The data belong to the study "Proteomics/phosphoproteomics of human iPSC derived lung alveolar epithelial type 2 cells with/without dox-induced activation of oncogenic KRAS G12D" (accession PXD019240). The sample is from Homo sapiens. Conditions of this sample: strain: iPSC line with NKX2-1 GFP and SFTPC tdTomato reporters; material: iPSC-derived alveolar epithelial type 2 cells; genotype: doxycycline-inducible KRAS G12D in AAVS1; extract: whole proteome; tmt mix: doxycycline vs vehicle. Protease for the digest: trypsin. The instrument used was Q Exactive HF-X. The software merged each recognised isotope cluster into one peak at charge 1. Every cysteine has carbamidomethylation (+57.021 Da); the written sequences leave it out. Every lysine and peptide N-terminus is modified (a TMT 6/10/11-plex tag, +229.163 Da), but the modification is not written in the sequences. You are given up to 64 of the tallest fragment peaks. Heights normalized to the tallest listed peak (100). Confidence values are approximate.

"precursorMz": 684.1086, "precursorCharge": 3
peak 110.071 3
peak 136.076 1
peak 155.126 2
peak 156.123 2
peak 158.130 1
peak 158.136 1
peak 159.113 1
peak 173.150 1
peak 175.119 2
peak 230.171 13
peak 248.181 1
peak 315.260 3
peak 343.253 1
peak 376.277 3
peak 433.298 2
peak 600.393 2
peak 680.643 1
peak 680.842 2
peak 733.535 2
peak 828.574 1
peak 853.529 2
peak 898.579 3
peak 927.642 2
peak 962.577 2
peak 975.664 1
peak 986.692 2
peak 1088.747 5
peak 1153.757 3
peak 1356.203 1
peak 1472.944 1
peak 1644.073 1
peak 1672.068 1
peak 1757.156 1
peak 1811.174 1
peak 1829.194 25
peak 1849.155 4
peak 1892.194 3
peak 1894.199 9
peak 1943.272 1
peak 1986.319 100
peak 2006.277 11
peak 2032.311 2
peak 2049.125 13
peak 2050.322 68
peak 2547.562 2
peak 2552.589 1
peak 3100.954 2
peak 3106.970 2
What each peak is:
- 2050.322: prec
- 230.171: whole tag
- 1088.747: y5
- 376.277: y1
- 898.579: b4-CH4SO
- 315.260: a1
- 733.535: y2
- 962.577: b4
- 1644.073: y8-CH4SO
- 975.664: y4
- 343.253: b1
Match: IM(+15.99)KDILEKK (prob. 0.90)
Monoisotopic mass: 2049.3043 Da; Precursor mass error: -0.2 ppm; Explained intensity: 32%; Bonds covered: 5 of 8; Taxon: Homo sapiens; Measured neutral mass: 2049.304 Da